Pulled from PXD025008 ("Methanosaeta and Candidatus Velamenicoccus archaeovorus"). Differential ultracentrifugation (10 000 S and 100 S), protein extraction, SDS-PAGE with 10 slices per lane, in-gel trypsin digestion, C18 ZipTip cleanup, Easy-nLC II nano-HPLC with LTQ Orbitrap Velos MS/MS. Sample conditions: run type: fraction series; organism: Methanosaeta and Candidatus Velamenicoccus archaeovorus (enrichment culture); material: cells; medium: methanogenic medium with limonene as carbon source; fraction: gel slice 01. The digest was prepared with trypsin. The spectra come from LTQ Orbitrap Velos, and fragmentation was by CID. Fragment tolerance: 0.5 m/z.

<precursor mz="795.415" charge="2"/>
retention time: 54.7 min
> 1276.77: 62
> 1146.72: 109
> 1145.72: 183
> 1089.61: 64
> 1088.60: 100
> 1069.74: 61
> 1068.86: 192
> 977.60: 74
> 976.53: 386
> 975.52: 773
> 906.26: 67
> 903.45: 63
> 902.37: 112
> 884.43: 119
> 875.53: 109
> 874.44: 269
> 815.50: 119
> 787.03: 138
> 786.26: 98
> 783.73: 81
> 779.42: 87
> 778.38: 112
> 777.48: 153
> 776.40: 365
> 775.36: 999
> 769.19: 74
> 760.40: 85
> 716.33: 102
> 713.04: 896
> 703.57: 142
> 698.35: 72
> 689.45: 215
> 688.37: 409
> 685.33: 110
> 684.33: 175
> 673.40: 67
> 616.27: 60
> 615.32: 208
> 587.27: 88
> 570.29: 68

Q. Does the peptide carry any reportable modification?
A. Modifications to report: none.

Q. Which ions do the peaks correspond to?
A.
ion	m/z
y7	775.36
y9	975.52
y6	688.37
y9 iso1	976.53
y7 iso1	776.40
y8	874.44
y6 iso1	689.45
b6	615.32
y11	1145.72
y13 2+	703.57
b9-H2O	884.43
b8	815.50
b9	902.37
y8 iso1	875.53
y11 iso1	1146.72
b7	716.33
y10	1088.60
p-H2O 2+	786.26
a6	587.27
b7-H2O	698.35
y10 iso1	1089.61
b9 iso1	903.45
y12	1276.77
b6 iso1	616.27

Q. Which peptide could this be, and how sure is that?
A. LAEMGITVSGDELVR
Reliability: 99%
Next best: none in contention

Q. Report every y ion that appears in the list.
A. y6, y7, y8, y9, y10, y11, y12 and y13.

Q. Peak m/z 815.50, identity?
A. Ion: b8. m/z: 815.50. Corresponds to the first 8 residues (LAEMGITV), charge 1+.

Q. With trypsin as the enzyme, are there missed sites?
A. No site was missed.

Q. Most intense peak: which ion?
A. m/z 775.36 is identified as y7, representing the last 7 residues (SGDELVR), charge 1+.